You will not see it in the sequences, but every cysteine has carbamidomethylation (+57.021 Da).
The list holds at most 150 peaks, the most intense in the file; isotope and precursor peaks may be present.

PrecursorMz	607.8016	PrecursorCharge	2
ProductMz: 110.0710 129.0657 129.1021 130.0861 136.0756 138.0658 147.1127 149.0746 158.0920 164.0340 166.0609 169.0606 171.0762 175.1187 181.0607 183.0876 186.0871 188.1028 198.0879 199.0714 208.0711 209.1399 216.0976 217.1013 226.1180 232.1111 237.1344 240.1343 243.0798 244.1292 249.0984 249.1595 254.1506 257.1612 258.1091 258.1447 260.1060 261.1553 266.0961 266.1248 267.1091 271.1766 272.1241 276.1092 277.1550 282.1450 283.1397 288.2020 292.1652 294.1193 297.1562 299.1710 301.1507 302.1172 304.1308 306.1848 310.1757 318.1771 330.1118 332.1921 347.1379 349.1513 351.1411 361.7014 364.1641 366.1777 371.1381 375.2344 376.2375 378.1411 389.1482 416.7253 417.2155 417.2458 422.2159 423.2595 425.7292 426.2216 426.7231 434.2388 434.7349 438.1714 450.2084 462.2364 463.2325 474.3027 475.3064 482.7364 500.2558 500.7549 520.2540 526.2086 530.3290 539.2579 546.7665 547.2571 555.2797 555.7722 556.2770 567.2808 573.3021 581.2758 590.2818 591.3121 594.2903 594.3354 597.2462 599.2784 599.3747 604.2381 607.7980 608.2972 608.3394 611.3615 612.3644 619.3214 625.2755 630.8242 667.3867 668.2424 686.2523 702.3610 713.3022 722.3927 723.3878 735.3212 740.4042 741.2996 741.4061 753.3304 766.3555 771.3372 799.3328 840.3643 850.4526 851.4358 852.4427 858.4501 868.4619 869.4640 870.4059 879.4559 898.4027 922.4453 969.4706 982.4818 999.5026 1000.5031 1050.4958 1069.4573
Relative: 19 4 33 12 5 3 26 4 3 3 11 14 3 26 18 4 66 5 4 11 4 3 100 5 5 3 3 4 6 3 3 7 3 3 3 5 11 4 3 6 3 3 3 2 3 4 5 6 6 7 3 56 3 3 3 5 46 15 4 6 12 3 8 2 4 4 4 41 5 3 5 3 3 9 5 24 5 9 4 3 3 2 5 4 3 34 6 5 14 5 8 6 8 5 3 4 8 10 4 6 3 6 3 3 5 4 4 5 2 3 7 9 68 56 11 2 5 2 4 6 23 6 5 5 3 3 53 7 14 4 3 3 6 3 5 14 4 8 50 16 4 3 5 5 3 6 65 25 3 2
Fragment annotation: 175.12: y1, 288.20: y2, 375.23: y3, 474.30: y4, 611.36: y5, 306.18: y5++, 740.40: y6, 868.46: y7, 434.73: y7++, 999.50: y8, 500.26: y8++, 216.10: b2, 347.14: b3, 604.24: b5, 741.30: b6, 840.36: b7, 158.09: y1-NH3, 271.18: y2-NH3, 594.34: y5-NH3, 722.39: y6-H2O, 361.70: y6-H2O++, 850.45: y7-H2O, 851.44: y7-NH3, 425.73: y7-H2O++, 426.22: y7-NH3++, 982.48: y8-NH3, 555.28: y9-H2O++, 555.77: y9-NH3++, 198.09: b2-H2O, 199.07: b2-NH3, 330.11: b3-NH3, 188.10: a2, 713.30: a6, 607.80: precursor++, 209.14: internal-HV-CO, 232.11: internal-QM-CO, 237.13: internal-HV, 249.10: internal-EH-H2O, 258.11: internal-QE, 260.11: internal-QM, 267.11: internal-EH, 366.18: internal-EHV, 371.14: internal-MQE-H2O, 389.15: internal-MQE, 526.21: internal-MQEH, 110.07: imm(H), 217.10: b2 M+1, 376.24: y3 M+1, 426.72: y7-NH3++ M+1, 475.31: y4 M+1, 500.75: y8++ M+1, 556.28: y9-NH3++ M+1, 608.30: precursor++ M+1, 612.36: y5 M+1, 741.41: y6 M+1, 852.44: y7-NH3 M+1, 869.46: y7 M+1, 1000.50: y8 M+1
Best candidate: SQMQEHVSLR 0.99
Modifications: none | Theoretical neutral mass: 1213.5874 Da | Precursor mass error: +1.1 ppm | Source protein: Collagen alpha-1(VI) chain (COL6A1, P12109) | Position in protein: 668-677 | Taxon: Homo sapiens | Measured neutral mass: 1213.589 Da | Order taken from the database: S1-Q2

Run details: Derived from Homo sapiens. Sample details: clinical group: histologically normal; time: adult; material: ovary; extract: basic reversed-phase peptide fractionation; method: basic reversed-phase fractionation, LTQ Orbitrap Elite; fraction: 23. The spectra were recorded with HCD fragmentation.